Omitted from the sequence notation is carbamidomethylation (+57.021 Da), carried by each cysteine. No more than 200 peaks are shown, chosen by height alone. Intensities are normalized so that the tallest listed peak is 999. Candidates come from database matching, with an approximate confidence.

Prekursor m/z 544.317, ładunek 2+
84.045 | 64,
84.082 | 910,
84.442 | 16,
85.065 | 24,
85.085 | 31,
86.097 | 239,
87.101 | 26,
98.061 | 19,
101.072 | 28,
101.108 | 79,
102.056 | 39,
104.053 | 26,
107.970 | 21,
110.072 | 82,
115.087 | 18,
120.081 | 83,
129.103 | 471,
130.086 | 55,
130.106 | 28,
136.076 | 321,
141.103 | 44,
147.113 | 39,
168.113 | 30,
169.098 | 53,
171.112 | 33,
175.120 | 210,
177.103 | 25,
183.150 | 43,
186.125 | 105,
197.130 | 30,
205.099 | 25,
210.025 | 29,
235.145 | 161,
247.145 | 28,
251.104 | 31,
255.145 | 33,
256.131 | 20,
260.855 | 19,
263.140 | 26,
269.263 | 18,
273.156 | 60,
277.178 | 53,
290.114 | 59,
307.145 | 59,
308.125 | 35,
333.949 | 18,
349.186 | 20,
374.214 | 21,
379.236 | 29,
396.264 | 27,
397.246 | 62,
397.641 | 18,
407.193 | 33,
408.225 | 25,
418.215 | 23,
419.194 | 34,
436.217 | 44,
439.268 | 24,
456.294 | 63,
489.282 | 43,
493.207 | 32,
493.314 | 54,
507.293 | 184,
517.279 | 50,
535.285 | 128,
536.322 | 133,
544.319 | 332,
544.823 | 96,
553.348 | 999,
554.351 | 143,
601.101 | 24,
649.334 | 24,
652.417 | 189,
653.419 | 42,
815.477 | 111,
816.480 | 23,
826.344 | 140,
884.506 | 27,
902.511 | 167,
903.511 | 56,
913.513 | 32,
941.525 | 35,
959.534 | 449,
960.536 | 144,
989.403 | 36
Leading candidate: KGSYVPPALR
Confidence: secure
Also possible: none
Monoisotopic mass: 1086.6186 Da
Cleavages seen: 7 of 9
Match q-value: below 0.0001
Protein: Eukaryotic translation initiation factor 3 subunit G (TIF35, A0A2H3HAH5)
Location: 184-193
Species: Gibberella zeae
Observed mass: 1086.619 Da
Explained peaks:
ion	m/z
y5	553.35
Imm-K-NH3	84.08
y9	959.53
precursor²⁺	544.32
Imm-Y	136.08
Imm-L/I	86.10
y1	175.12
y6	652.42
a5	507.29
y8	902.51
internal-YV-CO	235.15
y9 M+1	960.54
y5 M+1	554.35
y5-NH3	536.32
b5	535.29
y7	815.48
b2	186.13
precursor²⁺ M+1	544.82
a1	101.11
y4	456.29
b3	273.16
internal-GSY-H2O	290.11
y8 M+1	903.51
y5²⁺	277.18
b2-NH3	169.10
b5-H2O	517.28
b4	436.22
y6 M+1	653.42
y9-H2O	941.53
internal-GSY	308.13
b4-NH3	419.19
b3-H2O	255.15
internal-GSYV	407.19
b9	913.51
Imm-K-NH3 M+1	85.09
internal-SY	251.10
b2-H2O	168.11
internal-VP	197.13
internal-PPAL	379.24
y8-H2O	884.51
Imm-L/I M+1	87.10
internal-YV	263.14
a4	408.23
y4-NH3	439.27
y7 M+1	816.48
b3-NH3	256.13

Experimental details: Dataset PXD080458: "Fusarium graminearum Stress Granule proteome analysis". The sample comes from Fusarium graminearum. Conditions of this sample: extract: stress granule-enriched fraction. Protease: trypsin. Data acquired on Q Exactive.